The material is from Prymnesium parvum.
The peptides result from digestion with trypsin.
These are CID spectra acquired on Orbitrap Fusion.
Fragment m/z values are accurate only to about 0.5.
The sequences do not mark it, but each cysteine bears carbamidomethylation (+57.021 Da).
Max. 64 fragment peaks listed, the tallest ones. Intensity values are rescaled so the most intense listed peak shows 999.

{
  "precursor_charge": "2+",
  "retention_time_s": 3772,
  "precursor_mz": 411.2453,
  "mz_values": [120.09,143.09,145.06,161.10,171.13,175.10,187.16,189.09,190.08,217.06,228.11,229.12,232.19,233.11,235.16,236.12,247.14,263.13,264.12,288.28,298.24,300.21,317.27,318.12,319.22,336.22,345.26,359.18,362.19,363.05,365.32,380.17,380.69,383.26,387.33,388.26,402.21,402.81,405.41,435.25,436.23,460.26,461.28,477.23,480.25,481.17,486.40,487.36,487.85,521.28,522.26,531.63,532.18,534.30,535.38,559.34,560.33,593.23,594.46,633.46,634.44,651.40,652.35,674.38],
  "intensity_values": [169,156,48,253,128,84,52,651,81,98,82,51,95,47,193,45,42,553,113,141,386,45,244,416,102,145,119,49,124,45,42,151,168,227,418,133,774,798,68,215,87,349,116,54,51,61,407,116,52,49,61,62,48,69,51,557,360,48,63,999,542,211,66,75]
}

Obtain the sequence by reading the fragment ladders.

The precursor sits at m/z 411.2453 with charge 2+, so the neutral mass is 820.476 Da.

Series: y; read from: C-terminus; start: water plus a proton (19.018):
y1 175.10: +156.08 = R
y2 288.28: +113.18 = L/I
y3 387.33: +99.05 = V
y4 486.40: +99.07 = V
y5 633.46: +147.06 = F
Subtracting the last y ion from MH+: 188.02 = a gap that may be G + M, or S + T (this step gives no order)

b ions: N-terminus first, starting mass one proton (1.007):
b2 189.09: +188.08 = a gap that may be G + M, or S + T (this step gives no order)
b3 336.22: +147.13 = F
b4 435.25: +99.03 = V
b5 534.30: +99.05 = V
From the end of the b ladder to the whole peptide (MH+, less water): 269.17 = a gap that may be L/I + R (this step gives no order)

From these steps alone: <gap 188.08>FVVLR. Each L may be isoleucine.

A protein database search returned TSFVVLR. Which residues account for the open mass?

TS accounts for the 188.08 gap (calc. 188.080).
The peptide's calculated mass is 820.481 Da.

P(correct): 99%
Ion assignments:
120.09 → imm. F
161.10 → a2
171.13 → b2-H2O
175.10 → y1
189.09 → b2
288.28 → y2
317.27 → y5²⁺
318.12 → b3-H2O
336.22 → b3
387.33 → y3
388.26 → y3 iso1
402.21 → p-H2O²⁺
435.25 → b4
436.23 → b4 iso1
486.40 → y4
487.36 → y4 iso1
534.30 → b5
633.46 → y5
634.44 → y5 iso1